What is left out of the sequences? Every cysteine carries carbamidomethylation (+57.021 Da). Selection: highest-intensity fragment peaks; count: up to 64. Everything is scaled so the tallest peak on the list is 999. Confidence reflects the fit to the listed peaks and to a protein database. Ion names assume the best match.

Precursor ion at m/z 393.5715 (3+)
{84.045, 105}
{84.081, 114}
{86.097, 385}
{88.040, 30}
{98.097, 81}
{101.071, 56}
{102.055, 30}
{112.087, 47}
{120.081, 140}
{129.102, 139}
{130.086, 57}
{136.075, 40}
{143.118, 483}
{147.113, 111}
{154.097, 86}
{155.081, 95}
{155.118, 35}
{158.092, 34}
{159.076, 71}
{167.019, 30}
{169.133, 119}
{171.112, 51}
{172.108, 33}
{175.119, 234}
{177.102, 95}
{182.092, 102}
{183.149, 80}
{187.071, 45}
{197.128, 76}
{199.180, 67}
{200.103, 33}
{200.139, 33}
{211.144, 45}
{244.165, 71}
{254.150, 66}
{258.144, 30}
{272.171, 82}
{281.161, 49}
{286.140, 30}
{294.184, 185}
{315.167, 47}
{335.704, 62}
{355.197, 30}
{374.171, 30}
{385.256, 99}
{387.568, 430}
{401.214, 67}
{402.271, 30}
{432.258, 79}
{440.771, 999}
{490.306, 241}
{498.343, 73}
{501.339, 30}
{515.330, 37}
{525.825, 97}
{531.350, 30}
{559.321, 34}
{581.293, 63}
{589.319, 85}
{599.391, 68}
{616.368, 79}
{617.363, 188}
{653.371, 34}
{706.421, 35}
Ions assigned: y1 = 175.119, y3 = 401.214, y5^2 = 335.704, y7^2 = 440.771, y7^3 = 294.184, y8^2 = 490.306, y9^2 = 525.825, b2 = 200.103, y1-NH3 = 158.092, y5-NH3 = 653.371, y7-NH3^2 = 432.258, b2-H2O = 182.092, b3-H2O = 281.161, a1 = 101.071, a2 = 172.108, precursor-H2O^3 = 387.568, AV-CO internal = 143.118, VP-CO internal = 169.133, AV internal = 171.112, PL-CO internal = 183.149, VP internal = 197.128, PL internal = 211.144, PLLRPE internal = 706.421, E-H2O immonium = 84.045, L/I immonium = 86.097, E immonium = 102.055, R-NH3 immonium = 112.087
Match: QAVPLLRPER
Conf.: 99%
Mods: none | Monoisotopic mass: 1177.6931 Da | Precursor neutral mass: 1177.693 Da

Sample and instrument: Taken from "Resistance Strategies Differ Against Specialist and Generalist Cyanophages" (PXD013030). Recorded for this sample: organism: Synechococcus; treatment: cyanophage infection. Enzymatic digestion was performed using trypsin. Run on Q Exactive, fragmented with HCD.